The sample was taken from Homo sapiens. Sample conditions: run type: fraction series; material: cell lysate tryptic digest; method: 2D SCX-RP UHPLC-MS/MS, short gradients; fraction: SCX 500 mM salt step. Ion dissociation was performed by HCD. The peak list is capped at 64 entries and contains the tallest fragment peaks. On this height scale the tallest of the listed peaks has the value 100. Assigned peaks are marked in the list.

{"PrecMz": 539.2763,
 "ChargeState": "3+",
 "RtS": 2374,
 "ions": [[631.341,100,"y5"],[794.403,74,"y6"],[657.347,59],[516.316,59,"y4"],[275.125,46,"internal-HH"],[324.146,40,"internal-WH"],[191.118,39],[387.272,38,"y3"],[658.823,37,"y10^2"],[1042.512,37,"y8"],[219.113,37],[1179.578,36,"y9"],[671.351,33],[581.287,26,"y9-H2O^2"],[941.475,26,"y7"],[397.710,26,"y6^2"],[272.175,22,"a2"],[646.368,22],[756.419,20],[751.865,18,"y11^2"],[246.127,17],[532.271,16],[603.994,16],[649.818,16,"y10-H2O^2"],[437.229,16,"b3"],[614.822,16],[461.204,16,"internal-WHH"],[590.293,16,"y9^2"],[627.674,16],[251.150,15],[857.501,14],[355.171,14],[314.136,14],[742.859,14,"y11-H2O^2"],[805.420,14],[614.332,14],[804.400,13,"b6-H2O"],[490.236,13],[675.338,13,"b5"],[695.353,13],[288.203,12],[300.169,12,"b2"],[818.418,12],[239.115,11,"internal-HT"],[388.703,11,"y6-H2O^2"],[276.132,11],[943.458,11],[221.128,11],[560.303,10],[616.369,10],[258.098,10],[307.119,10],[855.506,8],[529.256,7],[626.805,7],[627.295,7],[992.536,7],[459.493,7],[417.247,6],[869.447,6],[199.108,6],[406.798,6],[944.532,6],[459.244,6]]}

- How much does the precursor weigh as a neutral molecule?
  It comes to 1614.807 Da, via (m/z − 1.00728) × 3.

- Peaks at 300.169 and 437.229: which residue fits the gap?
  Between the peaks lies a gap of 137.060, matching histidine (H), for which the residue mass is 137.059.

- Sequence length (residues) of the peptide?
  Length: 12 residues.

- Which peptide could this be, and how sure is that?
  IWHHTFYN[Deamidated]ELRV, probability 99%